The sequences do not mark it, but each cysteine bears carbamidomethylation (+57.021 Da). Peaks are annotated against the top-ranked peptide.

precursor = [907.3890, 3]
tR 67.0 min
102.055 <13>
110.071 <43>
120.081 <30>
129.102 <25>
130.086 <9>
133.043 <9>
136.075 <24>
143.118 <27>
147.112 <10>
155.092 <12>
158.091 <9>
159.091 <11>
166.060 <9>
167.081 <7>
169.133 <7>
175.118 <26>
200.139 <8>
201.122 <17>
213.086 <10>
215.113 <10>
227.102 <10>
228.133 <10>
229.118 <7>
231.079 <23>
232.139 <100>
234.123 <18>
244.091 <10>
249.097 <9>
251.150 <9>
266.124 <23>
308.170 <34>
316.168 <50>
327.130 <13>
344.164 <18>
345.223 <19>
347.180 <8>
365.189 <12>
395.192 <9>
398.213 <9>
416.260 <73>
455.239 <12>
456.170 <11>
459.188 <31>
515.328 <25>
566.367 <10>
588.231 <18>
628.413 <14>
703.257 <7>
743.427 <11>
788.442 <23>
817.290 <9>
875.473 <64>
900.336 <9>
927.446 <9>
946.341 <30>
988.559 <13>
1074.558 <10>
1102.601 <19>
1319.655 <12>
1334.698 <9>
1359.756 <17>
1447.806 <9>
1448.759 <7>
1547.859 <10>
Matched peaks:
175.12: y1
232.14: y2
345.22: y3
416.26: y4
515.33: y5
628.41: y6
788.44: y7
875.47: y8
988.56: y9
1102.60: y10
1319.66: y12
231.08: b2
344.16: b3
459.19: b4
588.23: b5
703.26: b6
946.34: b8
158.09: y1-NH3
215.11: y2-NH3
316.17: a3
200.14: internal-NL-CO
201.12: internal-LS
213.09: internal-PD
227.10: internal-EP
228.13: internal-NL
229.12: internal-LD
244.09: internal-NE
327.13: internal-PDN
456.17: internal-DNEP
102.06: imm. E
133.04: imm. C(cam)
Proposed peptide: [Acetyl]-MGLDEDNEPDNEGCNLSCLVAIGR [90%]
Modifications: acetylation on the N-terminus | Elemental formula: C108H174N32O44S3 | Theoretical neutral mass: 2719.1524 Da | Share of listed intensity explained: 60% | Bonds covered: 17 of 23 | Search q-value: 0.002 | From protein: Basic helix-loop-helix ARNT-like protein 1 (BMAL1, O00327) | Position in protein: 296-319 | Precursor neutral mass: 2719.145 Da

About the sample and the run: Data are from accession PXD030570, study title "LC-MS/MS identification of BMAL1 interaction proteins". Species of origin: Homo sapiens. The study examines how the circadian clock protein BMAL1 protects primate mesenchymal progenitor cells from aging by stabilizing heterochromatin and silencing LINE1. This dataset identifies BMAL1-interacting proteins by pull-down with BMAL1 as bait compared with a luciferase (Luc) control, followed by LC-MS/MS. Protein cleavage by trypsin. Measured on Q Exactive (HCD).